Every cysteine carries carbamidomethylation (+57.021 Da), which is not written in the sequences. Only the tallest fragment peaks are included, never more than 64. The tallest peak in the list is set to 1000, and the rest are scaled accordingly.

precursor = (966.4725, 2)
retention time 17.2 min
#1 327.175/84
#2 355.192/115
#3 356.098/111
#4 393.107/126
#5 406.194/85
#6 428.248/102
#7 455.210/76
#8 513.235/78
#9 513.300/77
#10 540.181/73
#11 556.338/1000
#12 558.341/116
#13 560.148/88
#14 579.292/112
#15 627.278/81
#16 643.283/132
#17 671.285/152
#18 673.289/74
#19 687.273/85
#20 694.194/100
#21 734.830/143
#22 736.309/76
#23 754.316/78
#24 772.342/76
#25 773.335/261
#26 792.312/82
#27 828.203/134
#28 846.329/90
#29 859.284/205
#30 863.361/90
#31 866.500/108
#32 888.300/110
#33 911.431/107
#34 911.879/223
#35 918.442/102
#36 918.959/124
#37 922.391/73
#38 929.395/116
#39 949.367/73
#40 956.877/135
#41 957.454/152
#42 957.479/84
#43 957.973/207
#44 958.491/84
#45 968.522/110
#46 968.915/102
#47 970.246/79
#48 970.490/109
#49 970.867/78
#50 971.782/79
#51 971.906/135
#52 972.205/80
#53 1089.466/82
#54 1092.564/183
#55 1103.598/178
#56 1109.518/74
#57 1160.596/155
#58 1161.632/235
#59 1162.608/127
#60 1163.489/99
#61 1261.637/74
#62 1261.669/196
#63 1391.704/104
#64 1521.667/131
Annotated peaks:
556.34	y5
1103.60	y10
1261.67	y12
455.21	b4
671.29	b6
772.34	b7
1089.47	b10
754.32	b7-H2O
957.48	prec-H2O(2+)
957.97	prec-NH3(2+)
Possible sequences:
1) PVEESETGPYSSIPSKPK	high
Mods: none; Monoisotopic mass: 1930.9524 Da; Bonds covered: 6 of 17; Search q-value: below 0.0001; Precursor neutral mass: 1930.930 Da; Peptide ends: one end was not made by the enzyme

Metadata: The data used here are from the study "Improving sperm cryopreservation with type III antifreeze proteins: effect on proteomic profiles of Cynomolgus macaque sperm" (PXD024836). Protease for the digest: trypsin. Spectrometer: timsTOF Pro.